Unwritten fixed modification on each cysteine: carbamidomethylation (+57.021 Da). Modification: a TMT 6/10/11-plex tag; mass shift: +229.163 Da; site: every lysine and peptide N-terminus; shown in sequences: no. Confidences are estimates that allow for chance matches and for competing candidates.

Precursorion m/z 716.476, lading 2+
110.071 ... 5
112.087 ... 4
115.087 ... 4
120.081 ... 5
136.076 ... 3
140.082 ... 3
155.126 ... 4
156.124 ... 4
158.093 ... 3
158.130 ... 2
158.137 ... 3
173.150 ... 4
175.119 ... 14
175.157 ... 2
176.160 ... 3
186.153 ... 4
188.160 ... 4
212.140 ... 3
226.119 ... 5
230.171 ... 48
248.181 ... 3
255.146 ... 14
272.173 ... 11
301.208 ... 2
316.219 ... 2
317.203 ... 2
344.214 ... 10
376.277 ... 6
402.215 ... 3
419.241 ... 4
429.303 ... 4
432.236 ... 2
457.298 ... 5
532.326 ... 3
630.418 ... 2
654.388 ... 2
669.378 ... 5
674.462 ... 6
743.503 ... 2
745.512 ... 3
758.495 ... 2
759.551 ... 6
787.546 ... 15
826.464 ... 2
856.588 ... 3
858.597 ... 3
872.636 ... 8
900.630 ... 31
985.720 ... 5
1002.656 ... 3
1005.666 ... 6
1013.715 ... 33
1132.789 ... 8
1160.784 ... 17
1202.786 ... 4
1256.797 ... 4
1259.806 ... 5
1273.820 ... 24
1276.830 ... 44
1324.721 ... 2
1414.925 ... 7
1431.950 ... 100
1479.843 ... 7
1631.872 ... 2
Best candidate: SKLILFPR
P(correct): 99%
Chemical formula: C63[13C]8H120N14[15N]2O14; Backbone bonds with an ion: 7 of 7; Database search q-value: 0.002; Protein: Large ribosomal subunit protein eL13 (RPL13, P26373); Location: 122-129; Precursor neutral mass: 1430.937 Da
Marked peaks: 175.119 [y1] | 272.173 [y2] | 419.241 [y3] | 532.326 [y4] | 758.495 [y6] | 317.203 [b1] | 674.462 [b2] | 787.546 [b3] | 900.630 [b4] | 1013.715 [b5] | 1160.784 [b6] | 158.093 [y1-NH3] | 255.146 [y2-NH3] | 402.215 [y3-NH3] | 759.551 [a3] | 872.636 [a4] | 985.720 [a5] | 1132.789 [a6] | 1431.950 [p] | 112.087 [R-NH3 immonium] | 120.081 [F immonium] | 230.171 [cleaved tag]

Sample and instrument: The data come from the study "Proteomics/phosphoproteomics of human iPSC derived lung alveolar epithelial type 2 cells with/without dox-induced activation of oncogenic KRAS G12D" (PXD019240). The material is from Homo sapiens. Sample details: strain: iPSC line with NKX2-1 GFP and SFTPC tdTomato reporters; material: iPSC-derived alveolar epithelial type 2 cells; genotype: doxycycline-inducible KRAS G12D in AAVS1; extract: whole proteome; tmt mix: doxycycline vs vehicle. Digestion: trypsin. Instrument: Q Exactive HF-X. Multiply charged fragments may be listed at their singly charged m/z, since the data were charge-deconvoluted.